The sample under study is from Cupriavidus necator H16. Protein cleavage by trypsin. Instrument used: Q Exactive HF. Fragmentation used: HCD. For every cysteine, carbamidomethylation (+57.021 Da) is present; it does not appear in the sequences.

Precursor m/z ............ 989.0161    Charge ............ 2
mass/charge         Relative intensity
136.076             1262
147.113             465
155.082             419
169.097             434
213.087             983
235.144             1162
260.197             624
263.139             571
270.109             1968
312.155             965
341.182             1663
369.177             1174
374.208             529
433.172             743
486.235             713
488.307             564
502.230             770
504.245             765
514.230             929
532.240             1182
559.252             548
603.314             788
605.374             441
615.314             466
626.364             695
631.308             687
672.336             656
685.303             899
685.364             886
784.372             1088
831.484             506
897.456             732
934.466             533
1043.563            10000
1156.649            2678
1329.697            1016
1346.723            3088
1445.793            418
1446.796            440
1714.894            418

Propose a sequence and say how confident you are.
VYGPDVW[Trp->Kynurenin]LPDETLEVLK
Match confidence: fairly confident, 90%
Next best: -

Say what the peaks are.
ion	m/z
y9	1043.563
y11	1346.723
y10	1156.649
int(GPD)	270.109
immonium Y	136.076
b5	532.240
int(GPDV)	369.177
a2	235.144
y11-NH3	1329.697
int(PD)	213.087
int(PDV)	312.155
b5-H2O	514.230
int(PDETLE)	685.303
a6	603.314
int(PDVW[Trp->Kynurenin])	502.230
a5	504.245
int(YGPD)	433.172
b6	631.308
y2	260.197
b2	263.139
y4	488.307
b8	934.466
y7	831.484
int(PDVW[Trp->Kynurenin]L)	615.314
y1	147.113
y12 isotope	1446.796
int(GP)	155.082
y15	1714.894
y12	1445.793

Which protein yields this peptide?
Isocitrate dehydrogenase [NADP] (icd1, Q0K790), residues 77 to 93.

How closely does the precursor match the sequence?
The m/z calculates to 989.0144, so the error is +1.7 ppm.